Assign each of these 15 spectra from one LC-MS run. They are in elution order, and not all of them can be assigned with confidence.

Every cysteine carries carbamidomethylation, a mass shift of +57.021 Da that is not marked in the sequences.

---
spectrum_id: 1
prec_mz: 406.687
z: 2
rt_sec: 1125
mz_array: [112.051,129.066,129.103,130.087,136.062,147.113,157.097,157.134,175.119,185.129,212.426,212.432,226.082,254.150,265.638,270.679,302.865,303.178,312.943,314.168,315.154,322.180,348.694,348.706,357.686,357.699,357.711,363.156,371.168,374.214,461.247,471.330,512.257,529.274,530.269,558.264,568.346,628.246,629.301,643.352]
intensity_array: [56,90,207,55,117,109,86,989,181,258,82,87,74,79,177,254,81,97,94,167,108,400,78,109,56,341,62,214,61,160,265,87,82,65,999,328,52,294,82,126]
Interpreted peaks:
  175.119 y1
  303.178 y2
  374.214 y3
  461.247 y4
  628.246 y5
  371.168 y6^2
  185.129 b2
  530.269 y5-H3PO4
  265.638 y5-H3PO4^2
  643.352 y6-H3PO4
  322.180 y6-H3PO4^2
  254.150 b3-H3PO4
  157.134 a2
  357.699 p-H3PO4^2
Plausible peptides:
#1 ALS(ph)SAQR (confidence 0.98)
Formula: C29H54N11O14P
Explained intensity: 61%
Cleavages seen: 6 of 6

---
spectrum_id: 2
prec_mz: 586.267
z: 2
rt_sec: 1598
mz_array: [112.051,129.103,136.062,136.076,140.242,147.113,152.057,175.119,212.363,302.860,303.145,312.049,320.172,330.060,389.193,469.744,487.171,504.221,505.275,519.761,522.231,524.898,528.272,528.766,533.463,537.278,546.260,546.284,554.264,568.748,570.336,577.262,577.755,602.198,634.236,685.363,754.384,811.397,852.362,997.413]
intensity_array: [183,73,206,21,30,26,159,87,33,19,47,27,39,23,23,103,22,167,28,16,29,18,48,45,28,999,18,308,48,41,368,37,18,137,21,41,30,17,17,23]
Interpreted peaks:
  175.119 y1
  570.336 y5
  685.363 y6
  852.362 y7
  320.172 b2
  487.171 b3
  602.198 b4
  997.413 b8
  754.384 y7-H3PO4
  303.145 b2-NH3
  389.193 b3-H3PO4
  504.221 b4-H3PO4
  537.278 p-H3PO4^2
  577.262 p-H2O^2
  577.755 p-NH3^2
  136.076 Imm-Y
Plausible peptides:
#1 YRS(ph)DPNLAR (confidence 0.99)
Formula: C46H75N16O18P
Explained intensity: 57%
Cleavages seen: 4 of 8

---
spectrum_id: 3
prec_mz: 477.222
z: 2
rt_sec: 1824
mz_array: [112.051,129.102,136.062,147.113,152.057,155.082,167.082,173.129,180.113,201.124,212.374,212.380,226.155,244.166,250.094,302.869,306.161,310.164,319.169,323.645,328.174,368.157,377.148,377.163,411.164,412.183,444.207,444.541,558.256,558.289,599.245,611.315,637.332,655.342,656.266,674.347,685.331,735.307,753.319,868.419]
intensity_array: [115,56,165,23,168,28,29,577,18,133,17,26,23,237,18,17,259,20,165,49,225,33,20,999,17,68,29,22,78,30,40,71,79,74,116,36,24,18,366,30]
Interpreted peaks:
  147.113 y1
  244.166 y2
  411.164 y3
  599.245 y5
  656.266 y6
  753.319 y7
  377.163 y7^2
  201.124 b2
  129.102 y1-H2O
  226.155 y2-H2O
  558.289 y6-H3PO4
  655.342 y7-H3PO4
  735.307 y7-H2O
  328.174 y7-H3PO4^2
  368.157 y7-H2O^2
  173.129 a2
  155.082 internal PG
Plausible peptides:
#1 SLPGSTS(ph)PK (confidence 0.95)
Formula: C37H65N10O17P
Explained intensity: 66%
Cleavages seen: 6 of 8

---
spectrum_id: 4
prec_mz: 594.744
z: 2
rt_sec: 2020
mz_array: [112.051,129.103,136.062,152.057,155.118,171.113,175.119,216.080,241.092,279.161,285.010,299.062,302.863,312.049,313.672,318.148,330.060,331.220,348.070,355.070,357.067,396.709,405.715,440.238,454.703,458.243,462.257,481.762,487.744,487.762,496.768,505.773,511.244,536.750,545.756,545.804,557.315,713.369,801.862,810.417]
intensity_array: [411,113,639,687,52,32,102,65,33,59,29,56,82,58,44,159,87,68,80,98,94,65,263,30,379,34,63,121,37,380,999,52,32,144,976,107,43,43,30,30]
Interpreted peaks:
  175.119 y1
  331.220 y2
  557.315 y4
  279.161 y4^2
  454.703 y7^2
  511.244 y8^2
  313.672 y5-H3PO4^2
  713.369 y6-H3PO4
  810.417 y7-H3PO4
  405.715 y7-H3PO4^2
  462.257 y8-H3PO4^2
  545.756 p-H3PO4^2
Plausible peptides:
#1 S(ph)LPSS(ph)PERR (confidence 0.95)
Formula: C42H75N15O21P2
Explained intensity: 31%
Cleavages seen: 5 of 8

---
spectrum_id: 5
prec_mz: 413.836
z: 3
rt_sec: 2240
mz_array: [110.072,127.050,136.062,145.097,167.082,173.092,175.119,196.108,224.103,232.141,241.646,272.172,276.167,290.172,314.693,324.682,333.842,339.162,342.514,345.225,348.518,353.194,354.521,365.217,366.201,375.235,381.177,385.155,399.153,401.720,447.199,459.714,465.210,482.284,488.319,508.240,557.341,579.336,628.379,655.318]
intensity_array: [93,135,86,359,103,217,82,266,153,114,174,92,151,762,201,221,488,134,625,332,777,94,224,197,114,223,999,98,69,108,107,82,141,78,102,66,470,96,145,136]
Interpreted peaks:
  175.119 y1
  232.141 y2
  345.225 y3
  482.284 y4
  241.646 y4^2
  579.336 y5
  290.172 y5^2
  459.714 y8^2
  508.240 y9^2
  339.162 y9^3
  324.682 y6-H3PO4^2
  127.050 b2-H3PO4
  224.103 b3-H3PO4
  399.153 b8-H3PO4^2
  381.177 p-H3PO4^3
  110.072 Imm-H
Plausible peptides:
#1 GS(ph)PATS(ph)PHLGR (confidence 0.95)
Formula: C45H76N16O21P2
Explained intensity: 39%
Cleavages seen: 7 of 10

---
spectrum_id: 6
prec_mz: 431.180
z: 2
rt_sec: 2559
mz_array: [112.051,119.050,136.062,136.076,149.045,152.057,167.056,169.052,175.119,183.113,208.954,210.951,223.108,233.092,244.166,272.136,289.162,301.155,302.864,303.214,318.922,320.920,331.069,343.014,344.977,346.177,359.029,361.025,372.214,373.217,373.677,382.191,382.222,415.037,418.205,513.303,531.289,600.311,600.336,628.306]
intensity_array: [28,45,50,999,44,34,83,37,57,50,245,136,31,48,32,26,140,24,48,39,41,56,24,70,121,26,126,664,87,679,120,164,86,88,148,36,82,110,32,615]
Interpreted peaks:
  175.119 y1
  289.162 y3
  418.205 y4
  531.289 y5
  331.069 b2
  272.136 y3-NH3
  600.311 y6-H3PO4
  233.092 b2-H3PO4
  346.177 b3-H3PO4
  382.191 p-H3PO4^2
  136.076 Imm-Y
Plausible peptides:
#1 YS(ph)LEGGR (confidence 0.95)
Formula: C33H53N10O15P
Explained intensity: 33%
Cleavages seen: 4 of 6

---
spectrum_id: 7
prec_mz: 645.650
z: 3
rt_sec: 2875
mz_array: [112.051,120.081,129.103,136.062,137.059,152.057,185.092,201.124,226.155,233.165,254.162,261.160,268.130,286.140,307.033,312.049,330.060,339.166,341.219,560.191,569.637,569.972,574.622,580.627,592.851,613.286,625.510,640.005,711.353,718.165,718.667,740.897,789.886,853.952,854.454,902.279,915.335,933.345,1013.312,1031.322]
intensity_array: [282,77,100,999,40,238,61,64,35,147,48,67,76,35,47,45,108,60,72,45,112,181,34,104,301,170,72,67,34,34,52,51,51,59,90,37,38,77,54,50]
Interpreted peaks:
  789.886 y16^2
  185.092 b2
  286.140 b3
  129.103 y1-H2O
  226.155 y2-H2O
  740.897 y16-H3PO4^2
  268.130 b3-H2O
  339.166 b4-H2O
Plausible peptides:
#1 (ac)-AATASAGAGGIDGKPRTS(ph)PK (confidence 0.50)
#2 (ac)-AATASAGAGGIDGKPRT(ph)SPK (confidence 0.10)
Positional isomers that this scan does not fully resolve.

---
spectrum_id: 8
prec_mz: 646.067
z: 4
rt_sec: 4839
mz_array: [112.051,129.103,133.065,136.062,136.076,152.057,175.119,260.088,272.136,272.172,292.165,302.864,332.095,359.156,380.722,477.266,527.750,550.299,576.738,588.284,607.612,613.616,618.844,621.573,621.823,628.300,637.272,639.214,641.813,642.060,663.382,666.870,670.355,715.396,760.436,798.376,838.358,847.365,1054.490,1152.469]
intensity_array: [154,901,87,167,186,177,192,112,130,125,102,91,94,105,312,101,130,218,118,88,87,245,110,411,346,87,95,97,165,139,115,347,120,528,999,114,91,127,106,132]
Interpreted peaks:
  175.119 y1
  550.299 y4
  663.382 y5
  760.436 y6
  380.722 y6^2
  666.870 y11^2
  715.396 y12^2
  477.266 y12^3
  272.136 b2
  639.214 b5
  1152.469 b9
  576.738 b9^2
  847.365 b14^2
  1054.490 b9-H3PO4
  527.750 b9-H3PO4^2
  798.376 b14-H3PO4^2
  838.358 b14-H2O^2
  621.573 p-H3PO4^4
  641.813 p-NH3^4
  292.165 internal YK
  670.355 internal PPPSYK
  136.076 Imm-Y
  621.823 p-H3PO4^4 iso1
  642.060 p-NH3^4 iso1
Plausible peptides:
#1 RDS(ph)AEKQEQPPPSYKPLFLDR (confidence 0.90)
Formula: C111H174N31O38P
Explained intensity: 66%
Cleavages seen: 9 of 20

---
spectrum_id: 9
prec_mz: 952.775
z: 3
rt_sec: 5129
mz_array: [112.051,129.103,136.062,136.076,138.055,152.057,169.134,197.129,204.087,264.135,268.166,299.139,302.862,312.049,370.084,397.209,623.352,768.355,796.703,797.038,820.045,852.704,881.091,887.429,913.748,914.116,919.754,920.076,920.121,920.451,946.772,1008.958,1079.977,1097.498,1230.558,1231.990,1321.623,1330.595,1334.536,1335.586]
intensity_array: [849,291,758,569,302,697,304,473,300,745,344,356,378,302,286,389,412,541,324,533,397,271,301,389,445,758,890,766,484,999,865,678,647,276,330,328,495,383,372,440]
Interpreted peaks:
  623.352 y5
  1321.623 y11
  1008.958 y18^2
  1330.595 y25^2
  919.754 y26^3
  197.129 b2
  268.166 b3
  397.209 b4
  768.355 b16^2
  129.103 y1-H2O
  169.134 a2
  920.121 p-H3PO4^3
  946.772 p-H2O^3
  136.076 Imm-Y
  920.451 p-H3PO4^3 iso1
Plausible peptides:
#1 VPAEGSEGLPESHSGTPGY(ph)LTSPELHK (confidence 0.55)
#2 VPAEGSEGLPESHSGTPGYLTS(ph)PELHK (confidence 0.30)
Positional isomers that this scan does not fully resolve.

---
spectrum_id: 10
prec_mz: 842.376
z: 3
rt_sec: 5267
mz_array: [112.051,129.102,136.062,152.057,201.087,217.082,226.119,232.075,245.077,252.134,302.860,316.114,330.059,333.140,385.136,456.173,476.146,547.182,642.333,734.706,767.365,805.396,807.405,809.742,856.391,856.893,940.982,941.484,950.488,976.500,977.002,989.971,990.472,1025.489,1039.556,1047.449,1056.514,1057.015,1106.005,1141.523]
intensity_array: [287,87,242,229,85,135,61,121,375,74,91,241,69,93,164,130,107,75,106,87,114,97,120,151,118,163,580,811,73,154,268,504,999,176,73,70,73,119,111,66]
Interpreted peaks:
  642.333 y5
  805.396 y6
  856.391 y14^2
  989.971 y17^2
  1025.489 y18^2
  245.077 b2
  316.114 b3
  476.146 b4
  547.182 b5
  807.405 y14-H3PO4^2
  940.982 y17-H3PO4^2
  976.500 y18-H3PO4^2
  1056.514 y19-H3PO4^2
  217.082 a2
  856.893 y14^2 iso1
  941.484 y17-H3PO4^2 iso1
  977.002 y18-H3PO4^2 iso1
  990.472 y17^2 iso1
  1057.015 y19-H3PO4^2 iso1
Plausible peptides:
#1 DEACAPAVGALRPCAT(ph)YPQQNR (confidence 0.90)
Formula: C101H162N33O37PS2
Explained intensity: 68%
Cleavages seen: 7 of 21

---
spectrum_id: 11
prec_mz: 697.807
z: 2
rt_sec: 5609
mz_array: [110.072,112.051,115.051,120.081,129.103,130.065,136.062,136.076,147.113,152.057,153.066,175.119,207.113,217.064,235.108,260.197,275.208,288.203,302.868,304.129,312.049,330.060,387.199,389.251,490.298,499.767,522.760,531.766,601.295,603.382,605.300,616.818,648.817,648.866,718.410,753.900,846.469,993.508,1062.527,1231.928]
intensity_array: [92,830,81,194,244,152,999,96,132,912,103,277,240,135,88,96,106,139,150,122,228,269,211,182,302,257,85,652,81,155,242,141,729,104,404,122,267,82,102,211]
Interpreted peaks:
  175.119 y1
  288.203 y2
  389.251 y3
  490.298 y4
  603.382 y5
  718.410 y6
  846.469 y7
  993.508 y8
  235.108 b2
  1062.527 y9-H3PO4
  531.766 y9-H3PO4^2
  605.300 y10-H3PO4^2
  304.129 b3-H3PO4
  207.113 a2
  648.817 p-H3PO4^2
  120.081 Imm-F
Plausible peptides:
#1 SFS(ph)M(ox)QDLTTIR (confidence 0.99)
Formula: C55H92N15O23PS
Explained intensity: 42%
Cleavages seen: 9 of 10

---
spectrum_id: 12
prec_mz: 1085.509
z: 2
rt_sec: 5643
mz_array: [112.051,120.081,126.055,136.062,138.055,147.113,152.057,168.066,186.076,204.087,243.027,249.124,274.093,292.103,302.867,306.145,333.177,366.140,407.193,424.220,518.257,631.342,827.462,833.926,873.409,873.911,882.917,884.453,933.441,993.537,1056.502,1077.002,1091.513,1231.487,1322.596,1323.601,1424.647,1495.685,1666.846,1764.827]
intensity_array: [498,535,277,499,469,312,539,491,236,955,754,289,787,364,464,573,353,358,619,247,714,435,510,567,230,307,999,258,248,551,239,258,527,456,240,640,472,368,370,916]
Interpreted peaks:
  147.113 y1
  333.177 y3
  518.257 y5
  631.342 y6
  827.462 y8
  1091.513 y10
  1322.596 y13
  306.145 b3
  407.193 b4
  993.537 y10-H3PO4
  873.409 y18-H2O^2
  1077.002 p-NH3^2
  120.081 Imm-F
  873.911 y18-H2O^2 iso1
Plausible peptides:
#1 SAFTPATATGSSPS(ph)PVLGQGEK (confidence 0.90)
Formula: C90H145N24O36P
Explained intensity: 33%
Cleavages seen: 9 of 21

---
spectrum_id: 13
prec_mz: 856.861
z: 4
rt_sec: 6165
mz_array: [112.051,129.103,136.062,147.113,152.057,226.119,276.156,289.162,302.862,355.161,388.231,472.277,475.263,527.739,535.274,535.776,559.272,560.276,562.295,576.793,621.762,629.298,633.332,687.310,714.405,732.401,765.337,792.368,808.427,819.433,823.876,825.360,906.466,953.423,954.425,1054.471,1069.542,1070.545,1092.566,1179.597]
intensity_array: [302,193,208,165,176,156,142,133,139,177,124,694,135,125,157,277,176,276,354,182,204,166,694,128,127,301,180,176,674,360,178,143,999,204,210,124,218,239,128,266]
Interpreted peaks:
  147.113 y1
  276.156 y2
  472.277 y4
  714.405 y6
  1069.542 y9
  535.274 y9^2
  226.119 b3
  355.161 b4
  953.423 b10
  1054.471 b11
  129.103 y1-H2O
  576.793 y10-H3PO4^2
  954.425 b10 iso1
  1070.545 y9 iso1
Plausible peptides:
#1 GPAESPDEGITTTEGEGECEQT(ph)PEELEPVEK (confidence 0.85)
Formula: C137H215N34O64PS
Explained intensity: 30%
Cleavages seen: 9 of 30

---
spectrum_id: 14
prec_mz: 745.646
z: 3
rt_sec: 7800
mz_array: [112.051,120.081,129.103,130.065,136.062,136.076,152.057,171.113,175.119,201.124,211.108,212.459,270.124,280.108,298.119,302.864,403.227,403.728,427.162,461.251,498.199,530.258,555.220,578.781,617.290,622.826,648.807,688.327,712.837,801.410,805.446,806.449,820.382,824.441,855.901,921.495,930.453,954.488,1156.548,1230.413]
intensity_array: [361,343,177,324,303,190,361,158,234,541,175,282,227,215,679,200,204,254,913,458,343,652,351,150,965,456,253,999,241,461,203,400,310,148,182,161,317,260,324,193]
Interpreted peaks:
  175.119 y1
  530.258 y4
  617.290 y5
  688.327 y6
  801.410 y7
  930.453 y8
  1156.548 y10
  578.781 y10^2
  298.119 b2
  427.162 b3
  498.199 b4
  555.220 b5
  648.807 y12-H3PO4^2
  712.837 y14-H3PO4^2
  820.382 y17-H3PO4^2
  855.901 y18-H3PO4^2
  280.108 b2-H2O
  270.124 a2
Plausible peptides:
#1 (pyro)-QWEAGSAGAAS(ph)PEELASPEER (confidence 0.98)
Formula: C91H136N25O39P
Explained intensity: 56%
Cleavages seen: 11 of 20

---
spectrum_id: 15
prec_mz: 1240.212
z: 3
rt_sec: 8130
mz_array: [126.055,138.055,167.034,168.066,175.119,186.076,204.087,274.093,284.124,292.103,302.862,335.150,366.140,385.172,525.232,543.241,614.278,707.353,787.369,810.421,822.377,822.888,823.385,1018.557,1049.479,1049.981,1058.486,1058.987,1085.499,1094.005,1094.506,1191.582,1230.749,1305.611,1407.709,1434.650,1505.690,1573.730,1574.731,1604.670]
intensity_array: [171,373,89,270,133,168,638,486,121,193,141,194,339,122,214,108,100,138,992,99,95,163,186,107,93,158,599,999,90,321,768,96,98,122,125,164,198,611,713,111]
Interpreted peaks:
  175.119 y1
  335.150 y2
  707.353 y6
  822.377 y7
  1305.611 y12
  1573.730 y16
  787.369 y16^2
  822.888 y17^2
  1058.486 y22^2
  1094.005 y23^2
  1049.479 y22-H2O^2
  1049.981 y22-NH3^2
  1085.499 y23-NH3^2
  1434.650 b15-H3PO4
  1505.690 b16-H3PO4
  284.124 internal PEG
  385.172 internal PEGT
  543.241 internal PEGTSA
  823.385 y17^2 iso1
  1058.987 y22^2 iso1
  1094.506 y23^2 iso1
  1574.731 y16 iso1
Plausible peptides:
#1 LAS(ph)PSGSTSS(ph)GLEVVAPEGTSAPGGGPGTLDDSATICR (confidence 0.10)
#2 LAS(ph)PS(ph)GSTSSGLEVVAPEGTSAPGGGPGTLDDSATICR (confidence 0.10)
#3 LAS(ph)PSGS(ph)TSSGLEVVAPEGTSAPGGGPGTLDDSATICR (confidence 0.10)
#4 LAS(ph)PSGSTS(ph)SGLEVVAPEGTSAPGGGPGTLDDSATICR (confidence 0.10)
Positional isomers that this scan does not fully resolve.

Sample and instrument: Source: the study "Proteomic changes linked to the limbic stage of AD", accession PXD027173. Material from Homo sapiens was analysed. Experimental condition: material: brain tissue, entorhinal cortex; clinical group: Alzheimer's disease (Braak stage III-IV); extract: Fe(III)-IMAC phosphopeptide enrichment. Enzyme used for proteolysis: trypsin. Instrument used: Q Exactive HF. Fragmentation used: HCD.